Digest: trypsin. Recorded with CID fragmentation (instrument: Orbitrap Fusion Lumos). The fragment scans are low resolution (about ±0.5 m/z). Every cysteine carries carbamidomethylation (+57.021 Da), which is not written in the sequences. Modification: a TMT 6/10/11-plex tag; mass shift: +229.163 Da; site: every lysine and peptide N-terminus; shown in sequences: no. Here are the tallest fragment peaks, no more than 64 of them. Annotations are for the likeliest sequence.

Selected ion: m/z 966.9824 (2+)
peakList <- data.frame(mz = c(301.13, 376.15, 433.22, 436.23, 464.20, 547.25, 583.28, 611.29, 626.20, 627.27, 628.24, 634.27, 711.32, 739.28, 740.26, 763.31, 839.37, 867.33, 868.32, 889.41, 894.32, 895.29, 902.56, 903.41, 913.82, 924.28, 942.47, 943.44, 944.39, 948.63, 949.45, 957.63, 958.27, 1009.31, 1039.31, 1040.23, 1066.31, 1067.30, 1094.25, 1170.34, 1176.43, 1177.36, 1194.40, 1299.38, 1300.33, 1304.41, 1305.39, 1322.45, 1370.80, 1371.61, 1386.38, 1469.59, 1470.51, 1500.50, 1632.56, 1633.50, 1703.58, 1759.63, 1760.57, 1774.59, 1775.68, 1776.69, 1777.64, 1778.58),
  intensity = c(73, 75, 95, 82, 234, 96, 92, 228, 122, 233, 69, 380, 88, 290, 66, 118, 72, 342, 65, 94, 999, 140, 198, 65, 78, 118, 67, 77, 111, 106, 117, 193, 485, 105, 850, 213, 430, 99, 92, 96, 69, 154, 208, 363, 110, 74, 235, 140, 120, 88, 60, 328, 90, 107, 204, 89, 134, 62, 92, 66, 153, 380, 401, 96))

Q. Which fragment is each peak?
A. 376.15 [y1], 433.22 [y2], 547.25 [y3], 634.27 [y4], 763.31 [y5], 894.32 [y6], 1009.31 [y7], 1066.31 [y8], 1194.40 [y9], 1322.45 [y10], 1469.59 [y11], 1632.56 [y12], 301.13 [b1], 464.20 [b2], 611.29 [b3], 739.28 [b4], 867.33 [b5], 924.28 [b6], 1039.31 [b7], 1170.34 [b8], 1299.38 [b9], 1386.38 [b10], 1500.50 [b11], 1176.43 [y9-18], 1177.36 [y9-17], 1304.41 [y10-18], 1305.39 [y10-17], 436.23 [a2], 583.28 [a3], 711.32 [a4], 839.37 [a5], 958.27 [parent-18(2+)], 740.26 [b4 13C], 868.32 [b5 13C], 895.29 [y6 13C], 1040.23 [b7 13C], 1067.30 [y8 13C], 1300.33 [b9 13C], 1470.51 [y11 13C], 1633.50 [y12 13C]

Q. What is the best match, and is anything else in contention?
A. AYFQQGDMESNGK [firm, 99%]

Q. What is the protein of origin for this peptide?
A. Glucose-6-phosphate isomerase (GPI, P06744), residues 350 to 362.

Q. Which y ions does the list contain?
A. y1, y2, y3, y4, y5, y6, y7, y8, y9, y10, y11 and y12.

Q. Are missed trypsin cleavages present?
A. The peptide contains none.